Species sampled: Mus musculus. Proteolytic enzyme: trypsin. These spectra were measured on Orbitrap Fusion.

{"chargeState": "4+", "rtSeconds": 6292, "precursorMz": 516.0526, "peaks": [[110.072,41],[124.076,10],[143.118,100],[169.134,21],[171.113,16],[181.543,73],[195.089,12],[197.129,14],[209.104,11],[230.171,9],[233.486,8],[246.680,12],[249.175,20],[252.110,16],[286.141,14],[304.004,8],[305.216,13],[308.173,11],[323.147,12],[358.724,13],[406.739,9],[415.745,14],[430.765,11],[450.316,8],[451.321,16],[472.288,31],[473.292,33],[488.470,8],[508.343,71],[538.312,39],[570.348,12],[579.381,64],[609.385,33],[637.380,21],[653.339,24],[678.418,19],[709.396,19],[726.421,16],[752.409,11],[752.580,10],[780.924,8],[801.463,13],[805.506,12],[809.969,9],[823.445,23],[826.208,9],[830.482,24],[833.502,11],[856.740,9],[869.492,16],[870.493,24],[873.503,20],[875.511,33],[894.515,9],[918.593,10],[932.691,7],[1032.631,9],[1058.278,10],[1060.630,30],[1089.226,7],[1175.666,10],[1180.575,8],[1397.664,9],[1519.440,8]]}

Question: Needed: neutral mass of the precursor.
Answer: Taking the proton mass 1.00728 off the m/z and then multiplying by 4 gives 2060.181 Da.

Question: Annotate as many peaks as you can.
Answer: 110.072: Imm-H, 143.118: a2, 171.113: b2, 252.110: int GGH, 286.141: b3, 305.216: whole tag, 323.147: int GGHA, 358.724: y4++, 415.745: y6++, 451.321: y1, 472.288: y7++, 508.343: y2, 538.312: int PARVN, 570.348: y9++, 579.381: y3, 637.380: int PARVNV, 709.396: b7, 823.445: b8, 830.482: y6

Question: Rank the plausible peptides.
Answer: GLDPARVNVPVIGGHAGK(+304.21)
How sure: 0.99